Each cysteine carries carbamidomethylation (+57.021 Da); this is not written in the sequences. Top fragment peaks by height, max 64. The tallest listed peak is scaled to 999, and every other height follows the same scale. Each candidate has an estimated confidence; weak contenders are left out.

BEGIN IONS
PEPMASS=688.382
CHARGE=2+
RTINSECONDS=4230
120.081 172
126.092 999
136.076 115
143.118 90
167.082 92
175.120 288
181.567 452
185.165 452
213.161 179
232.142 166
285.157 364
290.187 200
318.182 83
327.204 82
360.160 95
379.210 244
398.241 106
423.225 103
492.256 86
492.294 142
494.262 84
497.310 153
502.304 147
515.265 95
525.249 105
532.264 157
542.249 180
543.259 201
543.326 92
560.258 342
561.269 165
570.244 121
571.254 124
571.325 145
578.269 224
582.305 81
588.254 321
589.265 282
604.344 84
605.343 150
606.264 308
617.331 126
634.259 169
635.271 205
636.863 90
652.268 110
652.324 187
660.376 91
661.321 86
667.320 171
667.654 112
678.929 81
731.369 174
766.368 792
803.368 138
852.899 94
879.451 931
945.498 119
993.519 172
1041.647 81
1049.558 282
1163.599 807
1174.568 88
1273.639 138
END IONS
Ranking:
1) LVNK(ac)LNCIFGR (99%)
Modified residues: acetylation on K4
Molecular formula: C61H102N18O16S
Monoisotopic mass: 1374.7442 Da
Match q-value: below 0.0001
From protein: PAN2-PAN3 deadenylation complex subunit PAN3 (PAN3, P36102)
Protein positions: 581-591
Protein's organism: Saccharomyces cerevisiae
Observed mass: 1374.749 Da
Order not shown by the fragments: L1-V2
Explained peaks:
ion	m/z
y1	175.120
y2	232.142
y3	379.210
y4	492.294
y5	652.324
y6	766.368
y7	879.451
y8	1049.558
y9	1163.599
y9++	582.305
b2	213.161
b3	327.204
b4	497.310
a2	185.165
int. IFG	318.182
int. NK(ac)L	398.241
F immonium	120.081
K(ac)-NH3 immonium	126.092
K(ac) immonium	143.118

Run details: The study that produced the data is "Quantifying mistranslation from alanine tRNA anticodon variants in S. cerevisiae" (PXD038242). The sample was prepared from Saccharomyces cerevisiae. Sample conditions: material: cells; medium: medium lacking leucine and uracil. Enzyme used for proteolysis: trypsin. Fragment spectra were generated by HCD and measured on Orbitrap Eclipse.